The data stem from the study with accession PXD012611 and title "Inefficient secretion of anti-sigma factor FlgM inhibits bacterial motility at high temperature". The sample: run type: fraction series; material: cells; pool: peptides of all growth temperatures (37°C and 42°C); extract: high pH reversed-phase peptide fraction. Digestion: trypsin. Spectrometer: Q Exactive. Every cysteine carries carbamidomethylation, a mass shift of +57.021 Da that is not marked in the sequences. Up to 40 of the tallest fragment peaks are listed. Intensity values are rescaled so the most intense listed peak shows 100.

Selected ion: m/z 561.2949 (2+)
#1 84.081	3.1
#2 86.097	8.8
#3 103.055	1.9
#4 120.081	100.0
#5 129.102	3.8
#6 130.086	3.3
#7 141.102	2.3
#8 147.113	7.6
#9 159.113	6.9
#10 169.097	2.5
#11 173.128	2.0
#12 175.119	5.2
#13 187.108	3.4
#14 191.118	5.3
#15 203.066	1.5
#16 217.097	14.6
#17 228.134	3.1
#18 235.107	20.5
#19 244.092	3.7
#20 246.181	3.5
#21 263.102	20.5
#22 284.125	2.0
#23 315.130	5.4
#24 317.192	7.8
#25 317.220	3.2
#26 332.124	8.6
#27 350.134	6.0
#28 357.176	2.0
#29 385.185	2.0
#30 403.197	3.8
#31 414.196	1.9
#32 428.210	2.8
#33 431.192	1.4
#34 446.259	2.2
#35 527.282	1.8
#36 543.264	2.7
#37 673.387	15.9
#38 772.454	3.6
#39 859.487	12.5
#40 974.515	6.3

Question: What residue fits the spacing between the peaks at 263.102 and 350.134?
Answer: The distance between the peaks is 87.032, which fits the residue mass of serine (S), 87.032.

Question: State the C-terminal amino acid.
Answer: The residue is lysine (K).

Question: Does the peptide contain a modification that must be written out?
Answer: Nope.

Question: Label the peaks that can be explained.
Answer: 147.113 (y1 +K), 246.181 (y2 +V), 317.220 (y3 +A), 446.259 (y4 +E), 673.387 (y6 +LN), 772.454 (y7 +V), 859.487 (y8 +S), 974.515 (y9 +D), 263.102 (b2 +FD), 350.134 (b3 +S), 129.102 (y1-H2O), 130.086 (y1-NH3), 332.124 (b3-H2O), 431.192 (b4-H2O), 235.107 (a2), 159.113 (int SV-CO), 169.097 (int SV-H2O), 187.108 (int SV), 203.066 (int DS), 228.134 (int LN), 244.092 (int NE), 315.130 (int NEA), 357.176 (int LNE), 414.196 (int NEAV), 84.081 (imm K-NH3), 86.097 (imm L/I), 120.081 (imm F)

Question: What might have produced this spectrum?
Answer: FDSVLNEAVK
Assignment confidence: firm, 99%

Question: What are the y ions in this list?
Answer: y1, y2, y3, y4, y6, y7, y8 and y9.